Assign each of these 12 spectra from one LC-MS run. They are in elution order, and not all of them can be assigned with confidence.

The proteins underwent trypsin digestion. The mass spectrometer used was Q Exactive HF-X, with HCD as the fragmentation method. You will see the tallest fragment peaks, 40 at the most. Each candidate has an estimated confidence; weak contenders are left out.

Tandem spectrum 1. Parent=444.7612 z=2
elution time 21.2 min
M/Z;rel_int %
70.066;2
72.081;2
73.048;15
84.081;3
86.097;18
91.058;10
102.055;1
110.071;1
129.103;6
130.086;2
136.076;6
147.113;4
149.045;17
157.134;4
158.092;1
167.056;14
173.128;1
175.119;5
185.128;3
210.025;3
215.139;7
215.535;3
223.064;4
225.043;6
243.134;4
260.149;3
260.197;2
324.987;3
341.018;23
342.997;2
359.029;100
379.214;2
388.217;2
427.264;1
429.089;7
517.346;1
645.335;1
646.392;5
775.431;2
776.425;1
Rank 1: IEETLRK (possible, 60%) / another sequence or form (possible, 40%)
Observed mass: 887.508 Da
Fragment ions: 86.10 (immonium L/I); 215.14 (a2); 129.10 (y1-H2O); 646.39 (y5); 147.11 (y1); 243.13 (b2); 84.08 (immonium K-NH3); 388.22 (y6++); 379.21 (y6-H2O++); 775.43 (y6); 130.09 (y1-NH3); 517.35 (y4); 102.06 (immonium E)

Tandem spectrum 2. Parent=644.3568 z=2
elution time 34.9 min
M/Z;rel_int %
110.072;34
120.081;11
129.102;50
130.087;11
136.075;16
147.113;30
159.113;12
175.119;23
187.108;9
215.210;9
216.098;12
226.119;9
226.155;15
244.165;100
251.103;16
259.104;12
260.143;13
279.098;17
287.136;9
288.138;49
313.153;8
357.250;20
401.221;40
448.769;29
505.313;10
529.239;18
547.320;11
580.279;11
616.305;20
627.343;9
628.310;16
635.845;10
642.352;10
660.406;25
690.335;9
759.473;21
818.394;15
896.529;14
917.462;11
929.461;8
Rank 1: ATRNANIGTTLR (possible, 50%) / another sequence or form (possible, 50%)
Observed mass: 1286.699 Da
Fragment ions: 660.41 (y6); 175.12 (y1); 628.31 (b6); 547.32 (y5); 635.85 (parent-NH3++)

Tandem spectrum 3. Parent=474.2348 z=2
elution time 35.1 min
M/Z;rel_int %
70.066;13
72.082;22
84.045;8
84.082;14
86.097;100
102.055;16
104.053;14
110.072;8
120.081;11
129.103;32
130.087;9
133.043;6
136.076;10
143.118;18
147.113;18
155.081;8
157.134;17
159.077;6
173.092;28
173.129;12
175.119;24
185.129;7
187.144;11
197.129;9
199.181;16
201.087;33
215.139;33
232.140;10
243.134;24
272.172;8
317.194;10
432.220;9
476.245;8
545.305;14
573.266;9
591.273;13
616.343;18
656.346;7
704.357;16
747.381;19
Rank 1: EAMEAVAAR (possible, 50%) / EMAAVEAAR (unlikely, 5%) / EAMEAQIR (unlikely, 5%) / another sequence or form (possible, 40%)
Observed mass: 946.455 Da
Fragment ions (best match): 201.09 (b2); 173.09 (a2); 175.12 (y1); 72.08 (immonium V); 747.38 (y7); 616.34 (y6); 102.06 (a1); 104.05 (immonium M); 317.19 (y3); 84.05 (immonium E-H2O)

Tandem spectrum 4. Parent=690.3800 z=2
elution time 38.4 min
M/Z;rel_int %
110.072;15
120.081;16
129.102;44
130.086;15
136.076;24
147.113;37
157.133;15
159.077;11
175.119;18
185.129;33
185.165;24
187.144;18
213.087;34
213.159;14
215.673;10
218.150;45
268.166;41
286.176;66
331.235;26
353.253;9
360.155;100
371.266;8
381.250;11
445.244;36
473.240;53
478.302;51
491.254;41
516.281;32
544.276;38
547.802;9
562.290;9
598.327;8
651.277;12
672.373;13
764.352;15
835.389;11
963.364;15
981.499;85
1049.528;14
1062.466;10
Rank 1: KGFHFAVFDLAK (unlikely, 35%) / another sequence or form (likely, 65%)
Observed mass: 1378.745 Da
Fragment ions: 218.15 (y2); 129.10 (y1-H2O); 147.11 (y1); 331.24 (y3); 120.08 (immonium F); 130.09 (y1-NH3); 110.07 (immonium H); 1049.53 (b9)

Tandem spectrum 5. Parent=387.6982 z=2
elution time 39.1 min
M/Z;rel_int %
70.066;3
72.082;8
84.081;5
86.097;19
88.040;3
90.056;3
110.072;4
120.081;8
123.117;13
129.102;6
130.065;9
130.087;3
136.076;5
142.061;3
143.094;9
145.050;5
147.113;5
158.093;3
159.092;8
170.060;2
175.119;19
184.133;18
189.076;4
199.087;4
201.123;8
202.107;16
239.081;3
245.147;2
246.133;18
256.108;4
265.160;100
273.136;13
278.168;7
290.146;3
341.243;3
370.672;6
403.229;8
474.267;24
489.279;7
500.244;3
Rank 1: GGWEGLR (possible, 40%) / another sequence or form (possible, 60%)
Observed mass: 773.382 Da
Fragment ions: 474.27 (y4); 86.10 (immonium L/I); 175.12 (y1); 273.14 (a3); 159.09 (immonium W); 158.09 (y1-NH3)

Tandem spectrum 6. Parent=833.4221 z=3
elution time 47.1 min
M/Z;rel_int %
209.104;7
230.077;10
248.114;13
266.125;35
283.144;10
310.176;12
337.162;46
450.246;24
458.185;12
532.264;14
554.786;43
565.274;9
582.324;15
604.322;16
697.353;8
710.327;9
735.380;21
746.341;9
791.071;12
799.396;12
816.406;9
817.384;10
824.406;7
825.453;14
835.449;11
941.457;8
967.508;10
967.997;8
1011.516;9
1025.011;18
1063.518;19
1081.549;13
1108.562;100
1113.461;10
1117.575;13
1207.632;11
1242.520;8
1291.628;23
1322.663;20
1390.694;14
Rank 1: GAHAINGLVNDIDVPADKDSGKYK picked at isotope +1 (probable, 90%)
Modifications: none
Observed mass: 2497.244 Da (M+1 peak)
Fragment ions: 1108.56 (y10); 337.16 (b4); 554.79 (y10++); 266.13 (b3); 450.25 (b5); 735.38 (b15-NH3++); 1322.66 (y12); 604.32 (y11++); 582.32 (y5); 825.45 (y7); 248.11 (b3-H2O); 458.19 (internal-NDID); 310.18 (y2); 1207.63 (y11); 230.08 (internal-ND); 1011.52 (y9); 697.35 (y6); 209.10 (internal-AH)

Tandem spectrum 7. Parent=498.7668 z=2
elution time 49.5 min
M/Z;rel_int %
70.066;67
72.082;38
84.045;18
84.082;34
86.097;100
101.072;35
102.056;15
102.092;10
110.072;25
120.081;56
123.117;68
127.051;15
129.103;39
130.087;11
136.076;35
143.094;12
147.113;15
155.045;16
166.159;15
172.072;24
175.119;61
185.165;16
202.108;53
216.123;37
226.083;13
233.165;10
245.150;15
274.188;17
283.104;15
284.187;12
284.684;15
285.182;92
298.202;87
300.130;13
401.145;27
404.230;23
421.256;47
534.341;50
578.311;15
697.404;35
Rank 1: GNQYLFVR (probable, 95%)
Modifications: none
Observed mass: 995.519 Da
Fragment ions: 86.10 (immonium L/I); 175.12 (y1); 120.08 (immonium F); 534.34 (y4); 421.26 (y3); 72.08 (immonium V); 697.40 (y5); 136.08 (immonium Y); 101.07 (immonium Q); 172.07 (b2); 404.23 (y3-NH3); 84.05 (immonium Q-NH3); 274.19 (y2); 155.05 (b2-NH3); 283.10 (b3-NH3); 300.13 (b3)

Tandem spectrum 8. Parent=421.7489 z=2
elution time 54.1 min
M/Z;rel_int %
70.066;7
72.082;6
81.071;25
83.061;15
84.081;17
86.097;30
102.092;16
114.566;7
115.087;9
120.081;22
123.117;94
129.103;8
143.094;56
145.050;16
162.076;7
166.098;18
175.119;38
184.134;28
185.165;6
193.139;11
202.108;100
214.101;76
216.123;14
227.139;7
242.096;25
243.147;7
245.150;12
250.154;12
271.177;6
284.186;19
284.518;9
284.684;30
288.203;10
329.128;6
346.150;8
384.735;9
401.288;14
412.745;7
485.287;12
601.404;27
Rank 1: AC[Carbamidomethyl]PILLR (unlikely, 30%) / AC[Carbamidomethyl]PIILR (unlikely, 30%) / ALPC[Carbamidomethyl]LLR (unlikely, 5%) / another sequence or form (unlikely, 35%)
Observed mass: 841.483 Da
Fragment ions (best match): 175.12 (y1); 86.10 (immonium L/I); 401.29 (y3); 288.20 (y2); 70.07 (immonium P); 412.75 (parent-H2O++); 329.13 (b3); 271.18 (y2-NH3)

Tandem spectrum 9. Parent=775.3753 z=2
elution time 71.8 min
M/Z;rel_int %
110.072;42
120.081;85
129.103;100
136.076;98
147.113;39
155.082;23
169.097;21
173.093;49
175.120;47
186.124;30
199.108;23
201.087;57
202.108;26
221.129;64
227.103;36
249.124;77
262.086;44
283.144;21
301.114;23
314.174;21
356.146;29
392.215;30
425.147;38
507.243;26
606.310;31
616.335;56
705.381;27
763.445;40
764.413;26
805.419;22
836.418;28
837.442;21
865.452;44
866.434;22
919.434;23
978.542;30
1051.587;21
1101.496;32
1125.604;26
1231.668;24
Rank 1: M[Oxidation]NYFLTGGTGFIGR (probable, 85%) / another sequence or form (unlikely, 15%)
Modifications: oxidation on M1
Observed mass: 1548.736 Da
Fragment ions: 136.08 (immonium Y); 120.08 (immonium F); 175.12 (y1); 865.45 (y9); 262.09 (b2); 425.15 (b3); 978.54 (y10); 1125.60 (y11); 764.41 (y8)

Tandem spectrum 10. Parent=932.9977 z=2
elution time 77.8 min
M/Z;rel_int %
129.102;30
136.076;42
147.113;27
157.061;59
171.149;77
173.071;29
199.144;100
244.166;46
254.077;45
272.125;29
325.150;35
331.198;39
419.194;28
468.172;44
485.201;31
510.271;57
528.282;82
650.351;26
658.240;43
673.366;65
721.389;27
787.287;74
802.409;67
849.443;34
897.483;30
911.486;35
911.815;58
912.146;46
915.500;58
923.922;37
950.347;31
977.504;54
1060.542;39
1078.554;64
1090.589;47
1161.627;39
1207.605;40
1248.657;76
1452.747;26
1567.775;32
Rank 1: IEALHQERIASLEAER (unlikely, 25%) / another sequence or form (likely, 75%)
Observed mass: 1863.981 Da
Fragment ions: 1248.66 (b11); 977.50 (b8); 1090.59 (b9); 1161.63 (b10)

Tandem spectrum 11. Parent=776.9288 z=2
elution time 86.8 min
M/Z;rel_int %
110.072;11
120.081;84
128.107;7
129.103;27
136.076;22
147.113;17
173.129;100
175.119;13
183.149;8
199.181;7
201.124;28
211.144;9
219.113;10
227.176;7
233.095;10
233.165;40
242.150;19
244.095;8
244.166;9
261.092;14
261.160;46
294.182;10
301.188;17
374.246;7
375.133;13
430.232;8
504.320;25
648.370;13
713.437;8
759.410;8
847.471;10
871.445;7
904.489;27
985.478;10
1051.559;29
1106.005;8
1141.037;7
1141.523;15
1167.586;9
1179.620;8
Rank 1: LFGALRAGWRYSR (possible, 50%) / another sequence or form (possible, 50%)
Observed mass: 1551.843 Da
Fragment ions: 120.08 (immonium F); 261.16 (b2); 233.17 (a2); 1051.56 (y8); 136.08 (immonium Y); 242.15 (internal-GAL); 175.12 (y1)

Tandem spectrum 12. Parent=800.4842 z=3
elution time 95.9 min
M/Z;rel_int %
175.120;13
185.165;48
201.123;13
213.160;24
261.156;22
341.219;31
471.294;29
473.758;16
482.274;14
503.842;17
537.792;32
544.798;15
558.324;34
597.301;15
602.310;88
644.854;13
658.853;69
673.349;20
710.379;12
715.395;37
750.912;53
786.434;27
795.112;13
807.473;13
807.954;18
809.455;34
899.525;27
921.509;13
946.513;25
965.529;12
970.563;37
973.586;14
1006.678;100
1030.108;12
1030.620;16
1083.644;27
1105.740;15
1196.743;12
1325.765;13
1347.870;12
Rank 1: VIQIDNANALELVPILRPLVAK (probable, 90%)
Modifications: none
Observed mass: 2398.431 Da
Fragment ions: 1006.68 (y9); 185.17 (a2); 341.22 (b3); 213.16 (b2); 503.84 (y9++); 1105.74 (y10); 201.12 (y2-NH3); 1347.87 (y12); 1030.11 (y19++)
Another precursor seems to contribute: DLRPDIVHQELLALLDSPLNK (3+), giving 261.16 (y2); 471.29 (y4); 482.27 (b4); 558.32 (y5); 597.30 (b5); 673.35 (y6); 710.38 (b6); 786.43 (y7); 809.46 (b7); 899.53 (y8); 946.51 (b8); 970.56 (y9); 1083.64 (y10); 1325.77 (y12)